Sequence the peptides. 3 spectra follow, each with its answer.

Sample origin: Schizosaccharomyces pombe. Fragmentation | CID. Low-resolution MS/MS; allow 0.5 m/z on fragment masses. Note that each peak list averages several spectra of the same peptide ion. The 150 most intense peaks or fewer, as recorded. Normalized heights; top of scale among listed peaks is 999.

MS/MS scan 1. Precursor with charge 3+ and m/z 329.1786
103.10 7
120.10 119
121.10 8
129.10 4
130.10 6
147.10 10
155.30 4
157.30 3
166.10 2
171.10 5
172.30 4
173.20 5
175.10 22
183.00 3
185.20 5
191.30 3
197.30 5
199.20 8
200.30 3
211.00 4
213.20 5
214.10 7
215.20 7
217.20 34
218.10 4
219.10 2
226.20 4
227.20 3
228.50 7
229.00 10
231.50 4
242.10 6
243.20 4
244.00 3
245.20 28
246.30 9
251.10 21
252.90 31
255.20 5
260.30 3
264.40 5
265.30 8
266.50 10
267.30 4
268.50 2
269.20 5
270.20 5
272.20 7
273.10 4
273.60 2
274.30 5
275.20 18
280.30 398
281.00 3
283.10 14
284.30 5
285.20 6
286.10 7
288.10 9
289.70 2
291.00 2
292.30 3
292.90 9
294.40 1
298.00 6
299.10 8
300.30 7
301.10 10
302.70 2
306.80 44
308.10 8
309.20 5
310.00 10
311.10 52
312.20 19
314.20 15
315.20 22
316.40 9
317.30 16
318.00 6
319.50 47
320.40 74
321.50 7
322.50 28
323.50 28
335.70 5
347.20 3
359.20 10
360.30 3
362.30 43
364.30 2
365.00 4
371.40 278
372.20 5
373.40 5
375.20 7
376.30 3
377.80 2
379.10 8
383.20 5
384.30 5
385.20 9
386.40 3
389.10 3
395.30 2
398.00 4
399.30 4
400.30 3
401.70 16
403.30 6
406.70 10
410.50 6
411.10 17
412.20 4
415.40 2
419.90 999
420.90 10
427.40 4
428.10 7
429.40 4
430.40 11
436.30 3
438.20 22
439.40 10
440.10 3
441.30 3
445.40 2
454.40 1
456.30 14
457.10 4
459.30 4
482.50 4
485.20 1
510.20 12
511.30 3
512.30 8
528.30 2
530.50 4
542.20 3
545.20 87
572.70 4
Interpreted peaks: 175.10 = y1 +R, 306.80 = y5++, 371.40 = y6++ +E, 419.90 = y7++ +P, 280.30 = y7+++, 438.20 = y4-H2O, 217.20 = a2, 120.10 = immonium F
ID: FPERPPSR
Confidence: secure, 99%

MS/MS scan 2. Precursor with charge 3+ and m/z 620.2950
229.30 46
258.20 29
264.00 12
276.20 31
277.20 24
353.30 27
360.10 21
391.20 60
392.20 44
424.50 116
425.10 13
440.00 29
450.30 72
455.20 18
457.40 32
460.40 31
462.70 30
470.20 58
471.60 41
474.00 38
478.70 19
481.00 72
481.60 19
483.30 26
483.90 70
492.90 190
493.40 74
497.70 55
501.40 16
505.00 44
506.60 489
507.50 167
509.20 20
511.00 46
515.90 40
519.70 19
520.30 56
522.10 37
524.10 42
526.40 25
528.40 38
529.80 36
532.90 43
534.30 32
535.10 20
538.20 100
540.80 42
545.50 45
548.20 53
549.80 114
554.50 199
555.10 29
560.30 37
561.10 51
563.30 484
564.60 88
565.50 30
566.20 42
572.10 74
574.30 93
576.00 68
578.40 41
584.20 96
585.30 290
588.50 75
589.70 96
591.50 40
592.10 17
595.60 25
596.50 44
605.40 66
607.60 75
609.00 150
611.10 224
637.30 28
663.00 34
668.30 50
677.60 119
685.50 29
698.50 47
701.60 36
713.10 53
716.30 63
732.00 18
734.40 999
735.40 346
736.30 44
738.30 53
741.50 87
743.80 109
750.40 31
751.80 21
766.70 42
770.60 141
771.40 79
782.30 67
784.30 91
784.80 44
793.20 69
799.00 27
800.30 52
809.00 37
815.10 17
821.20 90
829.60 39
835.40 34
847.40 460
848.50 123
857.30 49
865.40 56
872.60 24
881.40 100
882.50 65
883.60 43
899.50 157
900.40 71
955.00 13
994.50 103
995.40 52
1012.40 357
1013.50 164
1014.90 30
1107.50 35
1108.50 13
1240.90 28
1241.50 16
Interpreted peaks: 276.20 = y2 +EK, 391.20 = y3 +D, 734.40 = y6 +DLD, 847.40 = y7 +I, 424.50 = y7++, 637.30 = b6, 784.30 = b7 +F, 899.50 = b8 +D, 1012.40 = b9 +I, 506.60 = b9++, 563.30 = b10++ +I, 677.60 = b12++ +DL, 881.40 = b8-H2O, 994.50 = b9-H2O, 554.50 = b10-H2O++, 538.20 = b5 or y9++, 735.40 = y6 13C, 848.50 = y7 13C, 882.50 = b8-H2O 13C, 900.40 = b8 13C, 995.40 = b9-H2O 13C, 1013.50 = b9 13C
ID: EGVHDVFDIIDLDDEK
Confidence: secure, 99%

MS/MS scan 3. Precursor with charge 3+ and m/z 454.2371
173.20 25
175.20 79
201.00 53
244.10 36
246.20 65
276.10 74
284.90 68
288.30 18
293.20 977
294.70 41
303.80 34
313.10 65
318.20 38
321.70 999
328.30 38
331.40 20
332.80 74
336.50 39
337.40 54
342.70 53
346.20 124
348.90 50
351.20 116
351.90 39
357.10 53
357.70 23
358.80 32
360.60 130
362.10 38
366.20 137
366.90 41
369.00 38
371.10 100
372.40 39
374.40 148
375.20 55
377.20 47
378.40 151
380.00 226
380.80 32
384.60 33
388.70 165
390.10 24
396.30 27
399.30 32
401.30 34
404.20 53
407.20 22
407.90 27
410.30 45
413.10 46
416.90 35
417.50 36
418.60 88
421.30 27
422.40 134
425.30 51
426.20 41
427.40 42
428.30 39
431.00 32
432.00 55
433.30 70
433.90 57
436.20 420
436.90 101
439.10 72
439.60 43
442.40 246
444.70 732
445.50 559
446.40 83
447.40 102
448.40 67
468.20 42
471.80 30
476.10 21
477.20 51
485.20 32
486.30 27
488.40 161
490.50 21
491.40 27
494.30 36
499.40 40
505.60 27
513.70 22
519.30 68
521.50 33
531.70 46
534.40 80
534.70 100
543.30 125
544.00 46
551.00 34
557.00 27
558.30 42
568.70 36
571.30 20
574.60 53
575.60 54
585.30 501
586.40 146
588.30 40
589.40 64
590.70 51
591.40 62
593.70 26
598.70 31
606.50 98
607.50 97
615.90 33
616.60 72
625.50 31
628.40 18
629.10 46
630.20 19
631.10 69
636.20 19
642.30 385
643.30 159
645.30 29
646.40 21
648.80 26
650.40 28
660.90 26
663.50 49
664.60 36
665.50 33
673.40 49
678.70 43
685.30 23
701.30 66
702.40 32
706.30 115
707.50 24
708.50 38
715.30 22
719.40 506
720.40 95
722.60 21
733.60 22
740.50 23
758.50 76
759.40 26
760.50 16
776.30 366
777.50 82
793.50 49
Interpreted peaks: 246.20 = y2 +AR, 374.40 = y3 +Q, 488.40 = y4 +N, 585.30 = y5 +P, 293.20 = y5++, 642.30 = y6 +G, 321.70 = y6++, 378.40 = y7++ +L, 543.30 = y10++ +QDS, 404.20 = b3 +FKQ, 519.30 = b4 +D, 719.40 = b6 +SL, 360.60 = b6++, 776.30 = b7 +G, 388.70 = b7++, 534.40 = y10-H2O++, 351.20 = b6-H2O++, 586.40 = y5 13C, 643.30 = y6 13C, 720.40 = b6 13C
ID: FKQDSLGPNQAR
Confidence: secure, 99%